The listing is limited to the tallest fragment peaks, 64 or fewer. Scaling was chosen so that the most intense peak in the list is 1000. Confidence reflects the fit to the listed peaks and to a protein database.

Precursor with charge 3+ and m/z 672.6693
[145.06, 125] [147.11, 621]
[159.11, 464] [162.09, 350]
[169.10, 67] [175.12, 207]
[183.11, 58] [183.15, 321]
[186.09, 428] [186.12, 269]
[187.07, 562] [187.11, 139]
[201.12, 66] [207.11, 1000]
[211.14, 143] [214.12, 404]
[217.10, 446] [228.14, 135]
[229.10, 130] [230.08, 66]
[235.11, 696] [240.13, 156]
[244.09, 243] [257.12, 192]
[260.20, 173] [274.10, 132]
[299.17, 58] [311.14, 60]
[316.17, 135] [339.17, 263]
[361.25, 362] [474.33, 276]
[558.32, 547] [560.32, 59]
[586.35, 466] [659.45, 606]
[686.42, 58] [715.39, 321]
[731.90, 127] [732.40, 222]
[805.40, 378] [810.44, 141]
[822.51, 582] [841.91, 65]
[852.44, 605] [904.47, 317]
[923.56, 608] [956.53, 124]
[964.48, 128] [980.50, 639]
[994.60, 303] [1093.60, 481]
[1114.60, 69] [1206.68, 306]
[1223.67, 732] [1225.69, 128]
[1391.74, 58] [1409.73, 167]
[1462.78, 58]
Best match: FSVSGEGEGD(cam)ATYGKLTLK
Assignment confidence: medium, 70%
Precursor neutral mass: 2014.986 Da
Fragment matches:
y1 147.11
y2 260.20
y3 361.25
y4 474.33
y6 659.45
y7 822.51
y8 923.56
y9 994.60
y11 1223.67
y13 1409.73
y16^2+ 841.91
b2 235.11
b2-18 217.10
b3-18 316.17
a2 207.11
int SG 145.06
int SV-28 159.11
int SV-18 169.10
int GK 186.12
int GE 187.07
int SV 187.11
int GD(cam) 230.08
int D(cam)A 244.09
int SGE 274.10

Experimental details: The sample comes from Arabidopsis thaliana. Sample conditions: strain: Col-0; material: roots; treatment: naphthyl acetic acid; dose: 5 µM; time: 3 days after treatment (17 days growth); medium: 0.3x Murashige and Skoog, 1% sucrose, liquid; extract: anti-GFP co-immunoprecipitation of crosslinked microsomes. The peptides result from digestion with trypsin. Instrument = Q Exactive.